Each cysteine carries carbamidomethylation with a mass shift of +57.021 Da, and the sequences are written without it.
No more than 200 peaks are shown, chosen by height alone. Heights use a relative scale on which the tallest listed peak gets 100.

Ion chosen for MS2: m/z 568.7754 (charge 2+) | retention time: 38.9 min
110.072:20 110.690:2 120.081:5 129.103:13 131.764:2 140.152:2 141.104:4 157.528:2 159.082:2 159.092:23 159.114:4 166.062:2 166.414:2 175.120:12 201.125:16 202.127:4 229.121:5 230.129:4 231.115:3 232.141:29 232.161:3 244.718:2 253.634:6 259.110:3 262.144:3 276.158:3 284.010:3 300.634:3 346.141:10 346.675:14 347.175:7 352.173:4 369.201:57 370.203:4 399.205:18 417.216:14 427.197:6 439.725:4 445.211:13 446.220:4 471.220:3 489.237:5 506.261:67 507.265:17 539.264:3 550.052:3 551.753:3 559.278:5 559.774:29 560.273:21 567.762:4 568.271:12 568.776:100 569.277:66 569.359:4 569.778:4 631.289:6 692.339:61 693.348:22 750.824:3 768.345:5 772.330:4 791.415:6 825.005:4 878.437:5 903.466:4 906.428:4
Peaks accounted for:
y1 +R 175.120
y2 +G 232.141
y3 +H 369.201
y4 +H 506.261
y4^2+ 253.634
y5 +W 692.339
y5^2+ 346.675
y6 +V 791.415
y7 +S 878.437
y7^2+ 439.725
b2 +[Gln->pyro-Glu]-QF 259.110
b3 +S 346.141
b4 +V 445.211
b5 +W 631.289
b6 +H 768.345
y3-NH3 352.173
y4-NH3 489.237
b4-H2O 427.197
a2 231.115
a4 417.216
p-H2O^2+ 559.774
p^2+ 568.776
int(VWHH) 560.273
imm H 110.072
imm F 120.081
imm W 159.092
y5^2+ isotope 347.175
y3 isotope 370.203
y4 isotope 507.265
p^2+ isotope 569.277
p^2+ 2nd isotope 569.778
y5 isotope 693.348
Sequences that fit:
- [Gln->pyro-Glu]-QFSVWHHGR 99%
Modified residues: cyclisation to pyroglutamate on the N-terminus
Formula: C53H69N17O12
Calculated monoisotopic mass: 1135.5312 Da
Mass error: +4.5 ppm
Bond coverage: 7 of 8
Source protein: Synaptotagmin-like protein 4 (SYTL4, Q96C24)
Position in protein: 443-451
Protein's organism: Homo sapiens
Measured neutral mass: 1135.536 Da

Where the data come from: Derived from Homo sapiens. The technique used to fragment the peptides was HCD.